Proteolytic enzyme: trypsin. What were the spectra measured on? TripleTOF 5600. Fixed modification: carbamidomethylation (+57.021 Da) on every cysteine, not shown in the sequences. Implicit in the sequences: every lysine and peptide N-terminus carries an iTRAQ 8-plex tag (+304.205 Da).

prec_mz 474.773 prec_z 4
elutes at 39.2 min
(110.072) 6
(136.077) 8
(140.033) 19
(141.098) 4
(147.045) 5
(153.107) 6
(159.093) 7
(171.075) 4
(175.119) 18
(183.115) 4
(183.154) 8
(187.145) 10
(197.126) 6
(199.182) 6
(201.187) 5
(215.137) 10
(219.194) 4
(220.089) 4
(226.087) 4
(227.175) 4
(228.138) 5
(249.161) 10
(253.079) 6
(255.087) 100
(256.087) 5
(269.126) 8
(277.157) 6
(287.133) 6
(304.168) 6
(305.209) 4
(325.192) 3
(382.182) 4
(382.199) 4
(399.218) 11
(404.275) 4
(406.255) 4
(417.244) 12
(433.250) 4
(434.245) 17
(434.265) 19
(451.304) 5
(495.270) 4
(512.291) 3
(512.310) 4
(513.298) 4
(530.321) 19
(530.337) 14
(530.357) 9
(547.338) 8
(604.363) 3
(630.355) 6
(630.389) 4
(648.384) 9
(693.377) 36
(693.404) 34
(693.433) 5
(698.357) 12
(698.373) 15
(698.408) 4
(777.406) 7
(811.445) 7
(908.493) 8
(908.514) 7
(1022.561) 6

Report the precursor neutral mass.
1895.063 Da, found by subtracting 1.00728 from the m/z and multiplying the difference by 4.

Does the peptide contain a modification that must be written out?
The answer is no.

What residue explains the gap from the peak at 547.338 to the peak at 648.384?
The gap comes to 101.046. The residue that fits is threonine (T), residue mass 101.048.

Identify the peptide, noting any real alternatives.
EITLLNPIWIHSR
Estimated probability: 0.99

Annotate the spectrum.
175.119,y1
399.218,y3
512.291,y4
698.373,y5
811.445,y6
908.514,y7
1022.561,y8
547.338,b2
648.384,b3
382.182,y3-NH3
495.270,y4-NH3
630.389,b3-H2O
406.255,a1
110.072,Imm-H
159.093,Imm-W

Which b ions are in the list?
b2 and b3.

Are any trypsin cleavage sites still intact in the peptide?
Count: 0.